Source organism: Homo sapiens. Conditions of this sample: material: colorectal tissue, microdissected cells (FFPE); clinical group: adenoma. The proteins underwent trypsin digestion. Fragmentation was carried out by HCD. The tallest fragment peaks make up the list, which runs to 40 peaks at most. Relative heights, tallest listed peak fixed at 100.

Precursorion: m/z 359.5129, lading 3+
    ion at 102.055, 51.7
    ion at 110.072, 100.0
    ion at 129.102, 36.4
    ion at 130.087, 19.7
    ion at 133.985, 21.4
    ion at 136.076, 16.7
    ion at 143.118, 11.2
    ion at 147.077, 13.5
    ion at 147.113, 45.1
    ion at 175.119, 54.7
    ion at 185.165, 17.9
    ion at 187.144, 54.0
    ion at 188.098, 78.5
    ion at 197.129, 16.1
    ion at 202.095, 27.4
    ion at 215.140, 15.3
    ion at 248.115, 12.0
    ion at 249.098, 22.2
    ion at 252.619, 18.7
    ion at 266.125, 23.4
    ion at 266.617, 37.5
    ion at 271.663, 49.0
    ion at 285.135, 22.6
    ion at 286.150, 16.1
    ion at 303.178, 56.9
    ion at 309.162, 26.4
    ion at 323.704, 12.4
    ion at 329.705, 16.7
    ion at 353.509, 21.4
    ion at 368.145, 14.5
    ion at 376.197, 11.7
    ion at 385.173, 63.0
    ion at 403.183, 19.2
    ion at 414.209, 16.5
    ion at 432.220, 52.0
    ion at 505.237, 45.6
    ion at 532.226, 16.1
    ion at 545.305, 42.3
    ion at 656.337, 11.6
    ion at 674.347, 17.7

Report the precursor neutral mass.
By the relation M = (m/z − 1.00728) × 3, M is 1075.517 Da.

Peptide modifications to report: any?
No.

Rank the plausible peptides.
1. HQHELEQR	0.99

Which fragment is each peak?
110.072: imm H
385.173: b3-H2O
303.178: y2
175.119: y1
432.220: y3
102.055: imm E
545.305: y4
266.617: b4^2
202.095: b3^2
266.125: b2
249.098: b2-NH3
353.509: prec-H2O^3
403.183: b3
674.347: y5
414.209: y3-H2O
286.150: y2-NH3
532.226: b4
248.115: b2-H2O
656.337: y5-H2O

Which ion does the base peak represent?
At m/z 110.072: imm H, corresponding to the immonium ion of histidine.

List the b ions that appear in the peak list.
b2, b3 and b4.